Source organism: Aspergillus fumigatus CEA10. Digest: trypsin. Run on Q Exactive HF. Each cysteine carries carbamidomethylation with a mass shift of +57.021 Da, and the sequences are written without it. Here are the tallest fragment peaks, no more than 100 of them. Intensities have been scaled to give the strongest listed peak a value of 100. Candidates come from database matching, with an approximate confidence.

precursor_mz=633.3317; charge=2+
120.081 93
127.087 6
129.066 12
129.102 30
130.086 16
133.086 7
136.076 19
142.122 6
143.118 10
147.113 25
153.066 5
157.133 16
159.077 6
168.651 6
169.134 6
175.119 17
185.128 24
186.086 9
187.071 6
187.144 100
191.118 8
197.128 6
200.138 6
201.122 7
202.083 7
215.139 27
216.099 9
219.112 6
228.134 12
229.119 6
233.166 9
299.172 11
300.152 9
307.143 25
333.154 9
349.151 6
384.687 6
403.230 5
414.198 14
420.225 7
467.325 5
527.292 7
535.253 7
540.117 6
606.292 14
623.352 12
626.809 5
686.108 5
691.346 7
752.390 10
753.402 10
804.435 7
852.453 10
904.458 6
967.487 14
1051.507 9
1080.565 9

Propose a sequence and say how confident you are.
TIFANIADICK
Posterior probability: 99%
Next best: none found

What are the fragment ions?
187.144 = a2, 120.081 = F immonium, 129.102 = y1-H2O, 215.139 = b2, 147.113 = y1, 307.143 = y2, 185.128 = int(IA), 130.086 = y1-NH3, 157.133 = int(IA-CO), 414.198 = int(NIAD), 606.292 = y5, 228.134 = int(NI), 299.172 = int(ANI), 186.086 = int(AN), 1051.507 = y9, 333.154 = int(FAN), 191.118 = int(FA-CO), 201.122 = int(DI-CO), 420.225 = y3, 535.253 = y4, 219.112 = int(FA), 904.458 = y8, 229.119 = int(DI), 159.077 = int(AD-CO), 197.128 = b2-H2O, 187.071 = int(AD), 200.138 = int(NI-CO)

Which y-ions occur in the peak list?
y1, y2, y3, y4, y5, y8 and y9.

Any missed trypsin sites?
None were missed.